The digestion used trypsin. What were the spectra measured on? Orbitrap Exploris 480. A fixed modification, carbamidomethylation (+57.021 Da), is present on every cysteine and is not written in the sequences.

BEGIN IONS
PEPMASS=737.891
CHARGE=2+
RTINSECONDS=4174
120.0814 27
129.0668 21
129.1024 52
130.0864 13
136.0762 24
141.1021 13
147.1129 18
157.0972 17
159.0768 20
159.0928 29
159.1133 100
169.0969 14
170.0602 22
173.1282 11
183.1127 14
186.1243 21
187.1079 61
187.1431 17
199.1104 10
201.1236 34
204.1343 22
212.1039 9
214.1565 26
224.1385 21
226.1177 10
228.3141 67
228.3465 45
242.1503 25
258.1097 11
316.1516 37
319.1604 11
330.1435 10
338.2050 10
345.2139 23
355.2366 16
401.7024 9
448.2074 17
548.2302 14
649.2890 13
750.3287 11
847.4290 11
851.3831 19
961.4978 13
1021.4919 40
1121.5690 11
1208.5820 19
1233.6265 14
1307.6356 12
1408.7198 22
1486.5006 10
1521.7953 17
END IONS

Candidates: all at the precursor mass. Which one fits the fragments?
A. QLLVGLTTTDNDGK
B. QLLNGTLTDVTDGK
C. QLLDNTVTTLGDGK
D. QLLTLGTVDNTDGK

A, which is QLLVGLTTTDNDGK. A count of matched b and y ions gives 11 for A, 6 for B, 6 for C and 7 for D.

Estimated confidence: 0.99
Labelled peaks: 129.1024 y1-H2O; 130.0864 y1-NH3; 147.1129 y1; 186.1243 y2-H2O; 187.1079 y2-NH3; 204.1343 y2; 214.1565 a2; 224.1385 b2-H2O; 242.1503 b2; 319.1604 y3; 338.2050 b3-NH3; 355.2366 b3; 548.2302 y5; 649.2890 y6; 750.3287 y7; 851.3831 y8; 1021.4919 y10; 1233.6265 y12